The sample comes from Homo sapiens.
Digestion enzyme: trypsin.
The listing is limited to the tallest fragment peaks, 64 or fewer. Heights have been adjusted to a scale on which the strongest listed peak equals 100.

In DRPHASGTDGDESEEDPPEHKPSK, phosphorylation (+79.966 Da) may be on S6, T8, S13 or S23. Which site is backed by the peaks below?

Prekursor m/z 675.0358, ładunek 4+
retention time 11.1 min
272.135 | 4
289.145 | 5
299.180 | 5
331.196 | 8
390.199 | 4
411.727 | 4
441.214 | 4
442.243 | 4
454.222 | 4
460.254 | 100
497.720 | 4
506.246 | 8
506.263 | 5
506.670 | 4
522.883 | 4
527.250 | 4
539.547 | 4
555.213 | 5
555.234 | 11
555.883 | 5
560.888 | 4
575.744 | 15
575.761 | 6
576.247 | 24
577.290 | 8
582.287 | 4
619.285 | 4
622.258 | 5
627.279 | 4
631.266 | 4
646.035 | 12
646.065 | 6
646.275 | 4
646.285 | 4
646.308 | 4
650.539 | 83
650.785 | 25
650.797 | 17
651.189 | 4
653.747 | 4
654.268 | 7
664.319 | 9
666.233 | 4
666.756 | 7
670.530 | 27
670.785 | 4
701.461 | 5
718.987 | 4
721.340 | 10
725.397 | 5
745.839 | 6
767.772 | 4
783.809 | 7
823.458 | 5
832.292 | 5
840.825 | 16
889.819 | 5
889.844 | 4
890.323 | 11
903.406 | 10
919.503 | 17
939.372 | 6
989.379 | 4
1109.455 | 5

The modification is placed on S13, which gives DRPHASGTDGDES[+79.9663]EEDPPEHKPSK. It is S13, and not T8, that fits b(10)^2+ at 497.720, b(11)^2+ at 555.234 and b(11) at 1109.455. Modification at S13 explains b(11)^2+ at 555.234, b(6) at 664.319 and b(7) at 721.340; modification at S6 does not. The site that agrees with y(3) at 331.196, y(8)^2+ at 460.254 and y(8) at 919.503 is S13 and not S23.

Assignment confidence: 0.99
What each peak is:
- b(2), 272.135
- b(5)^2+, 289.145
- y(3), 331.196
- y(7)^2+, 411.727
- y(8)^2+, 460.254
- b(10)^2+, 497.720
- b(4), 506.246
- b(11)^2+, 555.234
- b(5), 577.290
- y(10)^2+, 582.287
- y(23)^4+, 646.275
- b(6)-H2O, 646.308
- prec-H3PO4^4+, 650.539
- prec-H3PO4^4+ 13C, 650.785
- b(13)-H3PO4^2+, 654.268
- b(6), 664.319
- prec-H2O^4+, 670.530
- prec-NH3^4+, 670.785
- b(7), 721.340
- y(6), 725.397
- y(13)-H3PO4^2+, 745.839
- b(14)^2+, 767.772
- b(15)^2+, 832.292
- b(16)-H3PO4^2+, 840.825
- b(16)^2+, 889.819
- b(16)^2+ 13C, 890.323
- y(8), 919.503
- b(11), 1109.455